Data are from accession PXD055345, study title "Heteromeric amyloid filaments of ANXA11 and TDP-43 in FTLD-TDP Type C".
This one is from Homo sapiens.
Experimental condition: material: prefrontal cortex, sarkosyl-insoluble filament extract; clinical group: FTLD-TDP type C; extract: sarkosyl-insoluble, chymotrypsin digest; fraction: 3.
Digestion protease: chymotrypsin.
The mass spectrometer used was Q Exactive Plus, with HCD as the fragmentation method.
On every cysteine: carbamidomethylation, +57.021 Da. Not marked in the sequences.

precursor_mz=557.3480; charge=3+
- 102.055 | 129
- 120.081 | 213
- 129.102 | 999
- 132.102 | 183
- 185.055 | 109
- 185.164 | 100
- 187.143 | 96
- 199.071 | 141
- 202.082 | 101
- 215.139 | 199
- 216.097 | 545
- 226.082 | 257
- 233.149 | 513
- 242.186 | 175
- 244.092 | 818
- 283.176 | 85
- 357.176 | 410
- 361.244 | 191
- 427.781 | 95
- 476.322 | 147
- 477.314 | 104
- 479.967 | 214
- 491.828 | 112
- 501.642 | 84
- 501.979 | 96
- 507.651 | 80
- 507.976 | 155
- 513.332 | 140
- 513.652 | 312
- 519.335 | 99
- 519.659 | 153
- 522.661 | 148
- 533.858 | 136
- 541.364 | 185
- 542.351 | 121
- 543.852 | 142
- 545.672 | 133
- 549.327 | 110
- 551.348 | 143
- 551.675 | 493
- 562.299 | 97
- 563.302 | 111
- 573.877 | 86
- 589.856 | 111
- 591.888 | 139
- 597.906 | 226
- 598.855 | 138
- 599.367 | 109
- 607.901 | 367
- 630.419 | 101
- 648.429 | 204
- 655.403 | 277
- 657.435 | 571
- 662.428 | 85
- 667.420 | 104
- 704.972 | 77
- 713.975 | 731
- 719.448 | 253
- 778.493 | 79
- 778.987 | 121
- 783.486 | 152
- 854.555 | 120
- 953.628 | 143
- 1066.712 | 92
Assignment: NELVKSRAAKVIKTL (99%)
Chemical formula: C74H136N22O21
Error: -1.7 ppm
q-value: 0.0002
From protein: Syntaxin-binding protein 1 (STXBP1, P61764)
Position in protein: 116-130
Species: Homo sapiens
Measured neutral mass: 1669.022 Da
Order not shown by the fragments: S6-K10
Fragment ions: b2 = 244.092, y13 2+ = 713.975, y12 2+ = 657.435, a2 = 216.097, y2 = 233.149, prec-NH3 3+ = 551.675, b3 = 357.176, y11 2+ = 607.901, b12 2+ = 655.403, b2-H2O = 226.082, b13 2+ = 719.448, y12-H2O 2+ = 648.429, y2-H2O = 215.139, y3 = 361.244, y1 = 132.102, int. IK = 242.186, y13 3+ = 476.322, prec-H2O 3+ = 551.348, y10 2+ = 543.852, b11 2+ = 598.855, immonium E = 102.055, y9-NH3 2+ = 491.828, b11-H2O 2+ = 589.856, b10 2+ = 549.327, y14 3+ = 519.335, y14 2+ = 778.493, y13-H2O 2+ = 704.972